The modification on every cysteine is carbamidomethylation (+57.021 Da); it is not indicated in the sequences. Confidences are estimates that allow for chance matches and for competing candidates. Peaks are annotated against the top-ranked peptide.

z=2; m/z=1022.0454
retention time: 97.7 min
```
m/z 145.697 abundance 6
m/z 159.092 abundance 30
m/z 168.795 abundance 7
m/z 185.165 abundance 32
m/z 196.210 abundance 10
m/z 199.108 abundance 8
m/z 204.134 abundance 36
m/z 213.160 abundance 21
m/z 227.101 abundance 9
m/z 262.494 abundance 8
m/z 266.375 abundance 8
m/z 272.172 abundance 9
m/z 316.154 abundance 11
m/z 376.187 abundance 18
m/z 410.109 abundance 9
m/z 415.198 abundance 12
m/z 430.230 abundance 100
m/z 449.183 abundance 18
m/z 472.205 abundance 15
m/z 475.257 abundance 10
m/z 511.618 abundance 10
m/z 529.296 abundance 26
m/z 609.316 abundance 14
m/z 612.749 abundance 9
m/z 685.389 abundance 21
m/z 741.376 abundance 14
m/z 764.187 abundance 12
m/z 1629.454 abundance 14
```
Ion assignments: 204.134 = y2, 430.230 = y4, 529.296 = y5, 685.389 = y7, 213.160 = b2, 475.257 = b4, 316.154 = y3-NH3, 185.165 = a2, 199.108 = int PE-CO, 227.101 = int PE, 376.187 = int IFD, 415.198 = int DWI, 449.183 = int FDW, 472.205 = int IDQD, 159.092 = Imm-W
ID: VIFDWIDQDLIGVVPEGK
Certainty: fairly confident
Precursor mass error: +1.9 ppm; Share of listed intensity explained: 74%; Cleavages seen: 6 of 17; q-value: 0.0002; Protein's organism: Madurella mycetomatis; Measured neutral mass: 2042.076 Da

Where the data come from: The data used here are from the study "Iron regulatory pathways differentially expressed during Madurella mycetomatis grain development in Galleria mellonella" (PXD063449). The analysed material came from Madurella mycetomatis. Sample conditions: strain: MM55; material: mycelia; treatment: iron limitation; time: 7 days; medium: iron-deplete yeast nitrogen base with glucose and glutamine, pH 6.5; extract: SDS lysate, FASP tryptic digest. The protease used was trypsin. Instrument: Q Exactive, HCD.